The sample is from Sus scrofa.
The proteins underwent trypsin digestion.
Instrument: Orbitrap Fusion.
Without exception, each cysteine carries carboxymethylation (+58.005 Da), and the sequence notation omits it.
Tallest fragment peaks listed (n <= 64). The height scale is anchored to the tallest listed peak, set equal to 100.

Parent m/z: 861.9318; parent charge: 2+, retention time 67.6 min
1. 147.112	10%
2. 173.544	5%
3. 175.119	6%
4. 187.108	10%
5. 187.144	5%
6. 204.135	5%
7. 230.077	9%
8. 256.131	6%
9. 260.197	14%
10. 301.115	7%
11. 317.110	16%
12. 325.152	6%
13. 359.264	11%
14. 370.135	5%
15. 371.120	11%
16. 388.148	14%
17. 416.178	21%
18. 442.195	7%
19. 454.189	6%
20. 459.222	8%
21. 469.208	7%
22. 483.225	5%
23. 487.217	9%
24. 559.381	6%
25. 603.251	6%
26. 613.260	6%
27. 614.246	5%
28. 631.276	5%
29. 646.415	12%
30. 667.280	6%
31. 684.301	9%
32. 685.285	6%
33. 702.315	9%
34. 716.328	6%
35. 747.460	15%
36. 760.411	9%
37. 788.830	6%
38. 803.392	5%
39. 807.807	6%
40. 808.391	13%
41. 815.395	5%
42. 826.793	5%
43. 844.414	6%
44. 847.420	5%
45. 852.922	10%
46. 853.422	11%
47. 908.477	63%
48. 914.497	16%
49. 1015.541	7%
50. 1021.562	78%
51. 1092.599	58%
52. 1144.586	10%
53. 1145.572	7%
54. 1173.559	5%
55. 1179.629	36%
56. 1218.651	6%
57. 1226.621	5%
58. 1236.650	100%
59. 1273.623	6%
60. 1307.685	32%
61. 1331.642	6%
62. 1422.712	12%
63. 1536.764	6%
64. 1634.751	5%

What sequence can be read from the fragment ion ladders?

Given a precursor m/z of 861.9318 and a charge of 2+, the neutral mass equals 1721.849 Da.

y ions in order from the C-terminus, measured from water plus a proton (19.018):
y1 147.112: +128.094 = K
y2 260.197: +113.085 = L/I
y3 359.264: +99.067 = V
y5 559.381: +200.117 = maybe L/I + S, or T + V; order not shown
y6 646.415: +87.034 = S
y7 747.460: +101.045 = T
y8 908.477: +161.017 = C(+58.01)
y9 1021.562: +113.085 = L/I
y10 1092.599: +71.037 = A
y11 1179.629: +87.030 = S
y12 1236.650: +57.021 = G
y13 1307.685: +71.035 = A
y14 1422.712: +115.027 = D
y15 1536.764: +114.052 = N
From the final y ion to the full peptide (MH+): 186.09 = maybe W, or S + V; order not shown

b series, reading in from the N-terminus, initial value a proton (1.007):
b2 187.108: +186.101 = maybe S + V; order not shown
b4 416.178: +229.070 = maybe D + N; order not shown
b5 487.217: +71.039 = A
b7 631.276: +144.059 = maybe G + S; order not shown
b9 815.395: +184.119 = maybe A + L/I; order not shown

Partial sequence: <186.101>NDAGSALCTS<200.117>VLK. L = Leu or Ile.

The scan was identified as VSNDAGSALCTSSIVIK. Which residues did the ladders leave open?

186.101 = VS (calculated 186.100)
200.117 = SI (calculated 200.116)
Total: 1721.851 Da calculated, 1721.849 Da from the precursor.

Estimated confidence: 99%
Peaks accounted for: 147.112 (y1); 260.197 (y2); 359.264 (y3); 559.381 (y5); 646.415 (y6); 747.460 (y7); 908.477 (y8); 1021.562 (y9); 1092.599 (y10); 1179.629 (y11); 1236.650 (y12); 1307.685 (y13); 1422.712 (y14); 1536.764 (y15); 187.108 (b2); 416.178 (b4); 487.217 (b5); 631.276 (b7); 815.395 (b9); 1218.651 (y12-H2O); 803.392 (y16-H2O^2+); 469.208 (b5-H2O); 613.260 (b7-H2O); 614.246 (b7-NH3); 684.301 (b8-H2O); 685.285 (b8-NH3); 459.222 (a5); 852.922 (precursor-H2O^2+); 853.422 (precursor-NH3^2+); 230.077 (internal ND); 301.115 (internal NDA); 317.110 (internal SND); 388.148 (internal SNDA)